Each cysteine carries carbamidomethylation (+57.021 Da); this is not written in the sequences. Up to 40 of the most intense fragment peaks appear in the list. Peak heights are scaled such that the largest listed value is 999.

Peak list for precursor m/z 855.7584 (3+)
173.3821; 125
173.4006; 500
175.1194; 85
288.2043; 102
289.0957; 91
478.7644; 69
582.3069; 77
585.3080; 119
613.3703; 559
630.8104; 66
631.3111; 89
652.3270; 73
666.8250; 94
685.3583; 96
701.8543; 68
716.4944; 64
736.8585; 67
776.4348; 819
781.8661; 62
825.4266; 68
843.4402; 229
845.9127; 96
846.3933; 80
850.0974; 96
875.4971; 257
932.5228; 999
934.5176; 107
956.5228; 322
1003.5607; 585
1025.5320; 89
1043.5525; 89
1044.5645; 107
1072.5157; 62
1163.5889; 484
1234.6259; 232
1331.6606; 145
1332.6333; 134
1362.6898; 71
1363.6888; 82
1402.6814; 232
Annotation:
ion	m/z
y1	175.1194
y2	288.2043
internal CGA	289.0957
b9(2+)	478.7644
y10(2+)	582.3069
y5	613.3703
b12(2+)	630.8104
b12(2+) iso1	631.3111
b6	685.3583
b14(2+)	701.8543
y6	776.4348
b15(2+)	781.8661
b8-H2O	825.4266
b8	843.4402
precursor-NH3(3+)	850.0974
y7	875.4971
y8	932.5228
b9	956.5228
y9	1003.5607
b10-H2O	1025.5320
b10	1043.5525
b10 iso1	1044.5645
y10	1163.5889
y11	1234.6259
b13	1331.6606
y13	1362.6898
y13 iso1	1363.6888
b14	1402.6814
Putative peptide: LSSHIFSAISCGAACAGVYPVELR - 99%
Elemental formula: C112H177N31O34S2
Monoisotopic mass: 2564.2516 Da
Intensity explained: 80%
Bond coverage: 15 of 23
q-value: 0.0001
Residues whose order the peaks leave open: L1-F6, S7-A8, P20-E22

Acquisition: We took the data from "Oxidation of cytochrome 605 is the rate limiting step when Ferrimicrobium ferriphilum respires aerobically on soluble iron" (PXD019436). The sample comes from Ferrimicrobium acidiphilum DSM 19497. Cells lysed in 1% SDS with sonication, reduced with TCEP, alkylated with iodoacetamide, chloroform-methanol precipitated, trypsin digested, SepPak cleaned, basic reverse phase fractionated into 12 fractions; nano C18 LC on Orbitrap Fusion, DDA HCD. The sample: run type: fraction series; strain: DSM 19497; material: cells; fraction: basic reverse phase fraction 06. Enzyme used for proteolysis: trypsin. Peptides were fragmented with HCD and the spectra were recorded on Orbitrap Fusion.